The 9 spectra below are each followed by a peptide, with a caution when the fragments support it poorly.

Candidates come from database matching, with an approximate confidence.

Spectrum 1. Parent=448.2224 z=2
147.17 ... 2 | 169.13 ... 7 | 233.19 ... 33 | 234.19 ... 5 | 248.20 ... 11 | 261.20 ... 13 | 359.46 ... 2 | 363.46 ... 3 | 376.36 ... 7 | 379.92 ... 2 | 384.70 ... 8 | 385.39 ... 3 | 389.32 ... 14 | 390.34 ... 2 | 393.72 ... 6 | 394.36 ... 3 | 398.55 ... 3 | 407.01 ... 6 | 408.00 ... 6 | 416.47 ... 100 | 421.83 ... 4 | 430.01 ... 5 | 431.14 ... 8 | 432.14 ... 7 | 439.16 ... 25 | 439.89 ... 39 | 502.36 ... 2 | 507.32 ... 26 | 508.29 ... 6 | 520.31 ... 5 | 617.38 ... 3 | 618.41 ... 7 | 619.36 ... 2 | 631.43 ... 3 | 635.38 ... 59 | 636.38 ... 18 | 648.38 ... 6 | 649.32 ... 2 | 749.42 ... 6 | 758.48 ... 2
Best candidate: M(+15.99)IQMQTK [confident]
Precursor neutral mass: 894.430 Da
Peaks accounted for:
147.17,y1
233.19,a2
248.20,y2
261.20,b2
376.36,y3
389.32,b3
390.34,b3 13C
439.16,prec-H2O^2
502.36,b4-H2O
507.32,y4
508.29,y4 13C
520.31,b4
617.38,y5-H2O
618.41,y5-NH3
619.36,y5-NH3 13C
631.43,b5-NH3
635.38,y5
636.38,y5 13C
648.38,b5
649.32,b5 13C
749.42,b6

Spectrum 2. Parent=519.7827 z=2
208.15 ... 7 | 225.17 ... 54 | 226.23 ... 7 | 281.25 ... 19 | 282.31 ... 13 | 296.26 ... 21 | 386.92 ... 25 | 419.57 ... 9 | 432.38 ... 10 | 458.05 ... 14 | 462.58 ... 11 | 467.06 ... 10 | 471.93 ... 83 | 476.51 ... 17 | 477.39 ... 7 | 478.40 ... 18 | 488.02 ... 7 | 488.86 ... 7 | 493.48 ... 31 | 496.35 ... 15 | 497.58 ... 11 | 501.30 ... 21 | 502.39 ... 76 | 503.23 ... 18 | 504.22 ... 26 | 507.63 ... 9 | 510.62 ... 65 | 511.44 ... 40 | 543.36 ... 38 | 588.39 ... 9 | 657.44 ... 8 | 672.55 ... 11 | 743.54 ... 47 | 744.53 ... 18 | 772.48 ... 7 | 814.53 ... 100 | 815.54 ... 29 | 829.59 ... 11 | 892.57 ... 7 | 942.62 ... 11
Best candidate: SHASIPGIEK [confident]
Precursor neutral mass: 1037.551 Da
Peaks accounted for:
208.15,b2-NH3
225.17,b2
296.26,b3
476.51,y9^2
478.40,b5-H2O
496.35,b5
510.62,prec-H2O^2
543.36,y5
743.54,y7
744.53,y7 13C
814.53,y8
815.54,y8 13C
892.57,b9

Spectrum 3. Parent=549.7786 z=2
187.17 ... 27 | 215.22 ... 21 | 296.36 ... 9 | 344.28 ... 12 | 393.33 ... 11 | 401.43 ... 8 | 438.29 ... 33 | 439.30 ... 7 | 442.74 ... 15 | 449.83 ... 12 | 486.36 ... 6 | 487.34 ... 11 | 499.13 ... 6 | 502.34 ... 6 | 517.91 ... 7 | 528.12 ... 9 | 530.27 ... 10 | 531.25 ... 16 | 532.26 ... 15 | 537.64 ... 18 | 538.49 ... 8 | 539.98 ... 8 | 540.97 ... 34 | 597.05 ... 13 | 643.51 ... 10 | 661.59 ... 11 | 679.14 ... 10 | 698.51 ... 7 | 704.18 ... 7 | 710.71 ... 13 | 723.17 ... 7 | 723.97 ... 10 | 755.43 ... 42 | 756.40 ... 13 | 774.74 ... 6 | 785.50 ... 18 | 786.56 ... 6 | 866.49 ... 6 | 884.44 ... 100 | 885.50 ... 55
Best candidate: TLEGFLGM(+15.99)SK [confident]
Precursor neutral mass: 1097.543 Da
Peaks accounted for:
187.17,a2
215.22,b2
344.28,b3
401.43,b4
438.29,y4
439.30,y4 13C
442.74,y8^2
530.27,b5-H2O
540.97,prec-H2O^2
643.51,b6-H2O
698.51,y6
755.43,y7
756.40,y7 13C
866.49,y8-H2O
884.44,y8
885.50,y8 13C

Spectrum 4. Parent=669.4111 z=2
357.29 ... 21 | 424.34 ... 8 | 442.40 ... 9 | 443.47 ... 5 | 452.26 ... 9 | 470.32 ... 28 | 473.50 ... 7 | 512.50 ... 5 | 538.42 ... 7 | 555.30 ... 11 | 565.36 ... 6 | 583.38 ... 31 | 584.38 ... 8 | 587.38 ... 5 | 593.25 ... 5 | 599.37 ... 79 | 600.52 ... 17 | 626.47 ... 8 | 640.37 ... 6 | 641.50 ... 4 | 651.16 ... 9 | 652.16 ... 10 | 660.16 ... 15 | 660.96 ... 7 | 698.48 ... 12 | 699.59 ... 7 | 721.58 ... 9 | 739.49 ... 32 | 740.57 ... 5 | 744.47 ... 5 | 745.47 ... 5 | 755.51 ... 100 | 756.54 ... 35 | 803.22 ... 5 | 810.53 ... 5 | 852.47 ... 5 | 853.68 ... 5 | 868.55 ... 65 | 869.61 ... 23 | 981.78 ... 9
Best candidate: IGADIIGVPLLTR [confident]
Precursor neutral mass: 1336.808 Da
Peaks accounted for:
357.29,b4
442.40,a5
452.26,b5-H2O
470.32,b5
565.36,b6-H2O
583.38,b6
584.38,b6 13C
599.37,y5
600.52,y5 13C
640.37,b7
698.48,y6
699.59,y6 13C
739.49,b8
740.57,b8 13C
755.51,y7
756.54,y7 13C
868.55,y8
869.61,y8 13C
981.78,y9

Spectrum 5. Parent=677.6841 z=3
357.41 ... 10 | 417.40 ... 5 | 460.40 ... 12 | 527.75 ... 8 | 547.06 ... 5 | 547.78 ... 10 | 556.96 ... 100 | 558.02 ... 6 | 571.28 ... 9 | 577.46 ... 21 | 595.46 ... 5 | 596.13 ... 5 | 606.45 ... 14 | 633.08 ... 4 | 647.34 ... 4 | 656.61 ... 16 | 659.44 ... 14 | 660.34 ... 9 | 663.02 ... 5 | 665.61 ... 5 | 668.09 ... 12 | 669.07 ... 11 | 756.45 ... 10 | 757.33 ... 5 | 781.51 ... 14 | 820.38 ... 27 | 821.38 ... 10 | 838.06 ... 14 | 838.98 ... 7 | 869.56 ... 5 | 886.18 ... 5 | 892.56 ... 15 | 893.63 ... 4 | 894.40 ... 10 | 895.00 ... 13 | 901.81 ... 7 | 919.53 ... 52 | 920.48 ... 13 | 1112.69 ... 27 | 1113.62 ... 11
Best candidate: VM(+15.99)VEDVMVPDSTEILLPK [tentative]; or VMVEDVM(+15.99)VPDSTEILLPK [doubtful]
The fragments leave the site open.
Precursor neutral mass: 2030.030 Da
Peaks accounted for, assuming the first:
357.41,y3
460.40,b8^2
556.96,y10^2
606.45,y11^2
663.02,y12-H2O^2
781.51,b14^2
820.38,b7
821.38,b7 13C
838.06,b15^2
894.40,b16^2
919.53,b8
920.48,b8 13C
1112.69,y10
1113.62,y10 13C

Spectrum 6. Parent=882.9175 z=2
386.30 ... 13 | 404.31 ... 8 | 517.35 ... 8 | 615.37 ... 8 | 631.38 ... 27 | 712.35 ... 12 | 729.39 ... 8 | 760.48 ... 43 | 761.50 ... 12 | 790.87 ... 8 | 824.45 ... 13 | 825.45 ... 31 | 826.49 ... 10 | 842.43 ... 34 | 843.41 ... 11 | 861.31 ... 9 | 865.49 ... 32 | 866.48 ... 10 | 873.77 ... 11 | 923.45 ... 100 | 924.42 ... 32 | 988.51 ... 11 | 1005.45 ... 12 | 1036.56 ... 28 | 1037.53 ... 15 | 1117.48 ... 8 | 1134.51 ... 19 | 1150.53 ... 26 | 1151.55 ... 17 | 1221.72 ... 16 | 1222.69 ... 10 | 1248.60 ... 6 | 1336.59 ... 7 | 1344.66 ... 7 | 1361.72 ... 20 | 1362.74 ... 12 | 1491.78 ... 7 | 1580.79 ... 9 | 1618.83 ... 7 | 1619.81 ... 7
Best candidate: AIDEDANLYENLEQK [confident]
Precursor neutral mass: 1763.820 Da
Peaks accounted for:
386.30,y3-H2O
404.31,y3
517.35,y4
615.37,b6
631.38,y5
712.35,b7-NH3
729.39,b7
760.48,y6
761.50,y6 13C
790.87,y13^2
824.45,b8-H2O
825.45,b8-NH3
826.49,b8-NH3 13C
842.43,b8
843.41,b8 13C
873.77,prec-H2O^2
923.45,y7
924.42,y7 13C
988.51,b9-NH3
1005.45,b9
1036.56,y8
1037.53,y8 13C
1117.48,b10-NH3
1134.51,b10
1150.53,y9
1151.55,y9 13C
1221.72,y10
1222.69,y10 13C
1248.60,b11
1336.59,y11
1344.66,b12-NH3
1361.72,b12
1362.74,b12 13C
1580.79,y13
1618.83,b14
1619.81,b14 13C

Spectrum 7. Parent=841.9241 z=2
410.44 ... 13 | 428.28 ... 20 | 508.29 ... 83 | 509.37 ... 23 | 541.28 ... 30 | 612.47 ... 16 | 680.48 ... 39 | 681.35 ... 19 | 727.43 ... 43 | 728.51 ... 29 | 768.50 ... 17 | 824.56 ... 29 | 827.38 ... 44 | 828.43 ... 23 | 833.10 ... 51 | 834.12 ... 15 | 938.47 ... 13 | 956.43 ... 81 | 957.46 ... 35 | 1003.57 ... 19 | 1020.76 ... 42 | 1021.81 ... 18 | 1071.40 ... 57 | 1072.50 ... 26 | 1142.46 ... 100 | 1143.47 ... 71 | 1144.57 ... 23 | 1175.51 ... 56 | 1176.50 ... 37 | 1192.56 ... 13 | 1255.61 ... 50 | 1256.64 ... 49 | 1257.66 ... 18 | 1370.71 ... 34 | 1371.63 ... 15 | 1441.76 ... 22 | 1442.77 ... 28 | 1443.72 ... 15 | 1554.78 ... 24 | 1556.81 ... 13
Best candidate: KLADIADEFGDGYIR [confident]
Precursor neutral mass: 1681.834 Da
Peaks accounted for:
428.28,b4
508.29,y4
509.37,y4 13C
541.28,b5
612.47,b6
680.48,y6
681.35,y6 13C
727.43,b7
827.38,y7
828.43,y7 13C
833.10,prec-H2O^2
938.47,y8-H2O
956.43,y8
957.46,y8 13C
1003.57,b9
1071.40,y9
1072.50,y9 13C
1142.46,y10
1143.47,y10 13C
1175.51,b11
1176.50,b11 13C
1255.61,y11
1256.64,y11 13C
1370.71,y12
1371.63,y12 13C
1441.76,y13
1554.78,y14

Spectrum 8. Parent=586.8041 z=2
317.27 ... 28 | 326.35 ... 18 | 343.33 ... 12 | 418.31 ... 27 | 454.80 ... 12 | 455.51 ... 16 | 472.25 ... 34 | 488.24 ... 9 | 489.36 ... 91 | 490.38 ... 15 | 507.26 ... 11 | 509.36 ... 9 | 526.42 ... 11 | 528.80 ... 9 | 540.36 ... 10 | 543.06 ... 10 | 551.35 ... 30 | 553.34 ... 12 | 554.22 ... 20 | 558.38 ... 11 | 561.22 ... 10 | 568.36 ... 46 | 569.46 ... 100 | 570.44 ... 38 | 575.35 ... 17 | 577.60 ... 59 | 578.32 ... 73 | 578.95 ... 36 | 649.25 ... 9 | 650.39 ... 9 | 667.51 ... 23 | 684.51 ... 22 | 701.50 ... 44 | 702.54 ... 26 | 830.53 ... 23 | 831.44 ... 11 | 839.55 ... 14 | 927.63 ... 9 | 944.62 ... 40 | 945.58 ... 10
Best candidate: NNNEIVATAAR [confident]
Precursor neutral mass: 1171.594 Da
Peaks accounted for:
317.27,y3
343.33,b3
418.31,y4
472.25,b4
489.36,y5
490.38,y5 13C
577.60,prec-H2O^2
684.51,y7-NH3 or b6
701.50,y7
702.54,y7 13C
830.53,y8
831.44,y8 13C
839.55,b8-NH3
927.63,b9 or y9-NH3
944.62,y9
945.58,y9 13C

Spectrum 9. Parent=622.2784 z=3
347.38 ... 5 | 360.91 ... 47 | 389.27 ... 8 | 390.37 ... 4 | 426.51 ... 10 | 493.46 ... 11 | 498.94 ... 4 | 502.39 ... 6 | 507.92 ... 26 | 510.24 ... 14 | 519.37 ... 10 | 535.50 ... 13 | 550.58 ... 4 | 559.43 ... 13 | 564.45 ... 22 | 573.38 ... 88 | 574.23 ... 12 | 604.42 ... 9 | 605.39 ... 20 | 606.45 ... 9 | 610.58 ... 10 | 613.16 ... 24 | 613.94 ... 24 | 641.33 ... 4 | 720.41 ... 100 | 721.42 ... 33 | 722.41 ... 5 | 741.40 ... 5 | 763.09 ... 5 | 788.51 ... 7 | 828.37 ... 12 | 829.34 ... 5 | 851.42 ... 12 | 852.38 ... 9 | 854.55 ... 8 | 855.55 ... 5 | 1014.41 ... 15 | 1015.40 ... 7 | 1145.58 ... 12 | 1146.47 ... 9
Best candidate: DYRETYWMPDYTPK [fairly confident]
Precursor neutral mass: 1863.813 Da
Peaks accounted for:
360.91,y6^2
426.51,y7^2
498.94,b7-H2O^2
507.92,b7^2
510.24,y8-H2O^2
519.37,y8^2
564.45,b8-H2O^2 or b4
573.38,b8^2
605.39,y5-H2O
606.45,y5-H2O 13C
720.41,y6
721.42,y6 13C
828.37,b6
829.34,b6 13C
851.42,y7
1014.41,b7
1015.40,b7 13C
1145.58,b8
1146.47,b8 13C

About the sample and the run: The study's record names Bathymodiolus thermophilus and Bathymodiolus azoricus. Sample conditions: material: gill tissue. Digestion: trypsin. Expect fragment mass errors of up to 0.5 m/z.